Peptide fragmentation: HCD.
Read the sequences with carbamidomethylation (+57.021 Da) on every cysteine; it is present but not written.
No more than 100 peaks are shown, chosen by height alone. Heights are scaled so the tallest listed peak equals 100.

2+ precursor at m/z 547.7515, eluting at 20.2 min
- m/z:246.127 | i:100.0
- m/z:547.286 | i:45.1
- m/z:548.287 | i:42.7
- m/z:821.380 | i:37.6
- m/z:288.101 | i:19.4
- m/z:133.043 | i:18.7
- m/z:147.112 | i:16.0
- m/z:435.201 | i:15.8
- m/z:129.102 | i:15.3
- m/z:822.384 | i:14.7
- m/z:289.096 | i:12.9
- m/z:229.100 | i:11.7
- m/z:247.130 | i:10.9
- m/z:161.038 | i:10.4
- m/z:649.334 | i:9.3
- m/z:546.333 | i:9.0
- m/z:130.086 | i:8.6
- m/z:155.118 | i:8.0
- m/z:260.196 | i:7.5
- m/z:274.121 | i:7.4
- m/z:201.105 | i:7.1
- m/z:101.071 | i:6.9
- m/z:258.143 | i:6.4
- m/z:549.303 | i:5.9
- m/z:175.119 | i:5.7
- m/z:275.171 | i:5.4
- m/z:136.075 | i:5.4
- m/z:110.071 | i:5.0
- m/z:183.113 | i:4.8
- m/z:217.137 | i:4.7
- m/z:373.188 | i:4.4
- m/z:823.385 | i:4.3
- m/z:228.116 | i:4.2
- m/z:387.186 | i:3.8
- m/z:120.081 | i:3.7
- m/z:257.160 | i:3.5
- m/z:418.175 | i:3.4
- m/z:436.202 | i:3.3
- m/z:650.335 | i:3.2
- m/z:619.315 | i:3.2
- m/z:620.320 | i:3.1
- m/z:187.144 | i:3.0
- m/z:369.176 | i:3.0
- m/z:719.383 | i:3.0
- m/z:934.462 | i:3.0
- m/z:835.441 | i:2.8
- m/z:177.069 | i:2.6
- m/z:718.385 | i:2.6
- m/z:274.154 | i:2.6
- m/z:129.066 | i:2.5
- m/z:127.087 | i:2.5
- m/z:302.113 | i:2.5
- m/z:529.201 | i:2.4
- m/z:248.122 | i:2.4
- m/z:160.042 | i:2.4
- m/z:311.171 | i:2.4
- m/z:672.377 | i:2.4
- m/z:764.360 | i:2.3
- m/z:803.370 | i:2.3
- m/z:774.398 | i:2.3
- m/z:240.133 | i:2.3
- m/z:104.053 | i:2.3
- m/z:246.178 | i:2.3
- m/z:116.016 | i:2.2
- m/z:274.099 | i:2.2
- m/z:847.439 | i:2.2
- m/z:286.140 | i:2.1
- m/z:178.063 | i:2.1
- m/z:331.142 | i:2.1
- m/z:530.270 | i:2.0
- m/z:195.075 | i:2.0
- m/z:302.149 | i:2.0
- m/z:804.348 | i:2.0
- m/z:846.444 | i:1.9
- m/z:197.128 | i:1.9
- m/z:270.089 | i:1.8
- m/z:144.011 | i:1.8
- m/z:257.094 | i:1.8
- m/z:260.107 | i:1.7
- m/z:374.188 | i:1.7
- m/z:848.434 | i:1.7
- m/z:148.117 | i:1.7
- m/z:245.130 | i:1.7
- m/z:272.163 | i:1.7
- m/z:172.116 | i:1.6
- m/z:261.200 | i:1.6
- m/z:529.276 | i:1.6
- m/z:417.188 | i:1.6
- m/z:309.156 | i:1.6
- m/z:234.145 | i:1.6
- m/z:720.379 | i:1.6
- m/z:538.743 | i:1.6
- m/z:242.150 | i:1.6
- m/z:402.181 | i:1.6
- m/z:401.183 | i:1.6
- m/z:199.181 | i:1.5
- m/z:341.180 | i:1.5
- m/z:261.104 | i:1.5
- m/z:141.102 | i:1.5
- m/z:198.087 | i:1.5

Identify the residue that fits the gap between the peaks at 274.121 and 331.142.
The two peaks differ by 57.021; this matches glycine (G), residue mass 57.021.

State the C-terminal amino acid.
Lysine, i.e. K.

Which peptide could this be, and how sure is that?
* CIGDTLCQK, very strong

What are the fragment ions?
y1 147.112 | y2 275.171 | y3 435.201 | y5 649.334 | y6 764.360 | y7 821.380 | y8 934.462 | b2 274.121 | b3 331.142 | y1-H2O 129.102 | y1-NH3 130.086 | y2-H2O 257.160 | y2-NH3 258.143 | y3-H2O 417.188 | y3-NH3 418.175 | y4-H2O 530.270 | y7-H2O 803.370 | y7-NH3 804.348 | b5-H2O 529.201 | a1 133.043 | a2 246.127 | prec-H2O^2 538.743 | int. IGD 286.140 | int. CQ 289.096 | int. IGDT 387.186 | int. LCQ 402.181 | imm(Q) 101.071 | y1 iso1 148.117 | a2 iso1 247.130 | y3 iso1 436.202 | y5 iso1 650.335 | y7 iso1 822.384 | y7 iso2 823.385

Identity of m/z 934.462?
The signal at m/z 934.462 is annotated y8: the last 8 residues (IGDTLCQK), charge 1+.

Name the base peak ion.
You are looking at a2 at m/z 246.127, which corresponds to the first 2 residues (CI), charge 1+, minus CO.

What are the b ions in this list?
b2 and b3.

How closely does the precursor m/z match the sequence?
From the calculated m/z, 547.7521, an error of -1.1 ppm follows.